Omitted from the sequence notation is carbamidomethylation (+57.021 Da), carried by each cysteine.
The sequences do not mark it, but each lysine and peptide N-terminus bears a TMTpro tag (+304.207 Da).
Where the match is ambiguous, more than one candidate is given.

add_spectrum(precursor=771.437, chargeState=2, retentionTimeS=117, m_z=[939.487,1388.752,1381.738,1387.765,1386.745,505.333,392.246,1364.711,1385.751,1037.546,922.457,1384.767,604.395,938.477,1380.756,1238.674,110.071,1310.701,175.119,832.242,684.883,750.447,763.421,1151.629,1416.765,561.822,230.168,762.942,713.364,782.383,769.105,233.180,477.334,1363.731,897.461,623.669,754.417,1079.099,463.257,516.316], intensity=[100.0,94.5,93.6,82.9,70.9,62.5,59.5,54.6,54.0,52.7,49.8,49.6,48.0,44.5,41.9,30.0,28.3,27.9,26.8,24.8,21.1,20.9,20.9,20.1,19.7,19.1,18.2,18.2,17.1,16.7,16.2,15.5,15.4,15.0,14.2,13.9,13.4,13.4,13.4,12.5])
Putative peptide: SIVPQGGSHSLR
Reliability: very likely
Alternatives: none
Modified residues: only the fixed ones
Elemental formula: C60[13C]7H113N19[15N]2O20
Share of listed intensity explained: 25%
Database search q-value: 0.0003
Source protein: Basement membrane-specific heparan sulfate proteoglycan core protein (HSPG2, P98160)
Position in protein: 1686-1697
Species: Homo sapiens
Order not shown by the fragments: P4-Q5, G6-L11
Labelled peaks: y1 = 175.119, y7 = 713.364, y9 = 938.477, y10 = 1037.546, b1 = 392.246, b2 = 505.333, b3 = 604.395, a2 = 477.334, immonium H = 110.071

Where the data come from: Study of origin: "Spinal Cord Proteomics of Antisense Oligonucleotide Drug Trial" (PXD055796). The material is from Homo sapiens. Recorded for this sample: run type: fraction series; material: spinal cord tissue; extract: high-pH reversed-phase peptide fraction; fraction: 87. Digestion: trypsin. Run on Orbitrap Astral, fragmented with HCD.